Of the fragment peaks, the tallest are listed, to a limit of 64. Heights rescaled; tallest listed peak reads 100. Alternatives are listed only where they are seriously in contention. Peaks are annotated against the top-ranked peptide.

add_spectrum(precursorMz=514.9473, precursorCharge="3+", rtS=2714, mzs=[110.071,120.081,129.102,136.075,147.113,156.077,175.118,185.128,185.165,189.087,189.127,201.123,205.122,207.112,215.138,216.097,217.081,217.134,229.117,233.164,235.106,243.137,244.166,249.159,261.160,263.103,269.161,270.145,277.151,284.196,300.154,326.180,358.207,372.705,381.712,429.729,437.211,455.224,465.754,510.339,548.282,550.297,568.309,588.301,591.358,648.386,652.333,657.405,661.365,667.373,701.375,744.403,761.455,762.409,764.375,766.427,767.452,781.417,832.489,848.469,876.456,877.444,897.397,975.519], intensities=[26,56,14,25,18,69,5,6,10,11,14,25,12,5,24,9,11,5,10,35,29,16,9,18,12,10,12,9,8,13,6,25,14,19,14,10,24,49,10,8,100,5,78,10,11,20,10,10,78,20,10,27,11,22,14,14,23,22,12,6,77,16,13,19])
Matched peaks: 110.071 is Imm-H | 136.075 is Imm-Y | 156.077 is y1 | 201.123 is internal DI-CO | 215.138 is internal IT | 216.097 is internal TN | 217.134 is b3^2 | 229.117 is internal DI | 243.137 is internal LE | 249.159 is internal IY-CO | 269.161 is y2 | 277.151 is internal IY | 300.154 is internal LEG | 326.180 is y3 | 372.705 is b6-H2O^2 | 381.712 is b6^2 | 429.729 is b7-H2O^2 | 437.211 is y4-H2O | 455.224 is y4 | 548.282 is b4 | 550.297 is y5-H2O | 568.309 is y5 | 661.365 is b5 | 667.373 is y6 | 744.403 is b6-H2O | 762.409 is b6 | 781.417 is y7 | 848.469 is a7 | 876.456 is b7 | 877.444 is b7 M+1 | 975.519 is b8
Peptide candidates:
1. RIYDITNVLEGIH (99%)
Mods: none; Calculated mass: 1541.8202 Da; Error: -0.1 ppm; Explained intensity: 65%; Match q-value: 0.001; Termini: one end was not made by the enzyme

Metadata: Conditions of this sample: run type: standard; material: synthetic tryptic peptide pool. Instrument used: Orbitrap Fusion ETD. Fragmentation used: HCD. No biological sample was used; the peptides were synthesised.